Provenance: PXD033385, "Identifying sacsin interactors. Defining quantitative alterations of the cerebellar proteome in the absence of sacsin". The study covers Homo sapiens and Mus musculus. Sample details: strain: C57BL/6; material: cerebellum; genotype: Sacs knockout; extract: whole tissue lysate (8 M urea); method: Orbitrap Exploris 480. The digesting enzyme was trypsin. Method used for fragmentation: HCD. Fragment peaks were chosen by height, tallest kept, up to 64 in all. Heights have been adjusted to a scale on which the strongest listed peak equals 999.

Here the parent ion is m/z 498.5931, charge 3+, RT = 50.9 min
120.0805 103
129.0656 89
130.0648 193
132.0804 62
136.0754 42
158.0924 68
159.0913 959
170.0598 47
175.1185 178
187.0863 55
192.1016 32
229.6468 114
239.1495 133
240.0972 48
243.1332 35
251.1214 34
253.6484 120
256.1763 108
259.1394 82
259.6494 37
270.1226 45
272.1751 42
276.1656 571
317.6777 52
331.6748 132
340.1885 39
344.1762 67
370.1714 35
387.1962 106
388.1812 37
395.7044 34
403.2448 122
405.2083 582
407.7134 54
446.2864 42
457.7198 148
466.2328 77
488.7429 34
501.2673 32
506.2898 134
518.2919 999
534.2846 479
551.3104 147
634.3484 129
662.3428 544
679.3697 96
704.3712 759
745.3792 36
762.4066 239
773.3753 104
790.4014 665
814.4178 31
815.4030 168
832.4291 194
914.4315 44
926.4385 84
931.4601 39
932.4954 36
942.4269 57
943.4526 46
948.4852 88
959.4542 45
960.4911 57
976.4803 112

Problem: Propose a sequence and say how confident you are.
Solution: VRFMQQWLETR (99%)

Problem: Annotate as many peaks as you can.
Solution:
175.1185,y1
276.1656,y2
405.2083,y3
518.2919,y4
259.6494,y4(2+)
704.3712,y5
832.4291,y6
960.4911,y7
256.1763,b2
403.2448,b3
534.2846,b4
662.3428,b5
331.6748,b5(2+)
790.4014,b6
395.7044,b6(2+)
976.4803,b7
488.7429,b7(2+)
158.0924,y1-17
259.1394,y2-17
387.1962,y3-18
388.1812,y3-17
501.2673,y4-17
344.1762,y5-17(2+)
814.4178,y6-18
815.4030,y6-17
407.7134,y6-18(2+)
943.4526,y7-17
239.1495,b2-17
120.0805,b2-17(2+)
773.3753,b6-17
959.4542,b7-17
506.2898,a4
634.3484,a5
762.4066,a6
948.4852,a7
243.1332,LE internal
159.0913,Imm-W

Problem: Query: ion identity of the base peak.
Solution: m/z 518.2919 corresponds to y4, i.e. the last 4 residues (LETR), charge 1+.

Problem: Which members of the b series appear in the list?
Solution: b2, b3, b4, b5, b6 and b7.